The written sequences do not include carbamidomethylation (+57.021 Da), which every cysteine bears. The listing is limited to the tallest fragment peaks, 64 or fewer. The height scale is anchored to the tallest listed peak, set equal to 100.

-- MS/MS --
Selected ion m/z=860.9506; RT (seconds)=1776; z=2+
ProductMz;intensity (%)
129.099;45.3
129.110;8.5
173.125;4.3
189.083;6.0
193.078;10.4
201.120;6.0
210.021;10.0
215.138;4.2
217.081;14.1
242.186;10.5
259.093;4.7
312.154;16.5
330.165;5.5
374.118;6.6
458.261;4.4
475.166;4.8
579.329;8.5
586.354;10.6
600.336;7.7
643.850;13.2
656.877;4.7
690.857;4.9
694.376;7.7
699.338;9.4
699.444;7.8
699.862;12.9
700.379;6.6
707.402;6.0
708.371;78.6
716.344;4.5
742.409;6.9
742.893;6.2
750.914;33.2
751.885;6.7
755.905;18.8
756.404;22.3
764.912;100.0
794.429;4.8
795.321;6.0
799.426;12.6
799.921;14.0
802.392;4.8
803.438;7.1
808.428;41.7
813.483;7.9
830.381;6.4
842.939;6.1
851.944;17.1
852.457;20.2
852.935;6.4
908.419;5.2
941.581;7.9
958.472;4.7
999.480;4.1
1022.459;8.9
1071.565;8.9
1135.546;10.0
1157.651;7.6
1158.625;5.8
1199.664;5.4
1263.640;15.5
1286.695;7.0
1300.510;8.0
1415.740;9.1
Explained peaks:
m/z 908.419: y8
m/z 1022.459: y9
m/z 1135.546: y10
m/z 1263.640: y11
m/z 803.438: y14++
m/z 217.081: b2
m/z 330.165: b3
m/z 458.261: b4
m/z 586.354: b5
m/z 699.444: b6
m/z 813.483: b7
m/z 941.581: b8
m/z 1157.651: b10
m/z 579.329: b10++
m/z 1286.695: b11
m/z 643.850: b11++
m/z 1415.740: b12
m/z 708.371: b12++
m/z 764.912: b13++
m/z 808.428: b14++
m/z 794.429: y14-H2O++
m/z 312.154: b3-H2O
m/z 699.862: b12-NH3++
m/z 755.905: b13-H2O++
m/z 756.404: b13-NH3++
m/z 799.426: b14-H2O++
m/z 799.921: b14-NH3++
m/z 851.944: precursor-H2O++
m/z 215.138: int(TL)
m/z 242.186: int(LK)
m/z 259.093: int(EE)
m/z 374.118: int(DEE)
m/z 475.166: int(TDEE)
Best hit: DTLKKLNKTDEEISS (prob. 99%)
Formula: C72H125N19O29; Theoretical neutral mass: 1719.8891 Da; Precursor mass error: -1.4 ppm; Intensity explained: 65%; Bond coverage: 13 of 14; From protein: Syntaxin-binding protein 1 (STXBP1, P61764); Residues: 580-594; Neutral mass: 1719.887 Da

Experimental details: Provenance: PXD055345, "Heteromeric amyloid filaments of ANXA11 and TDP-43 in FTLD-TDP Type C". Species: Homo sapiens. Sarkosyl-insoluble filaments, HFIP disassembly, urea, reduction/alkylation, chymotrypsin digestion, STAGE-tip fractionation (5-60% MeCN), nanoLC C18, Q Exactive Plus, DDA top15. Sample details: material: prefrontal cortex, sarkosyl-insoluble filament extract; clinical group: FTLD-TDP type C; extract: sarkosyl-insoluble, chymotrypsin digest; fraction: 1. The protease used was chymotrypsin. The mass spectrometer used was Q Exactive Plus, with HCD as the fragmentation method.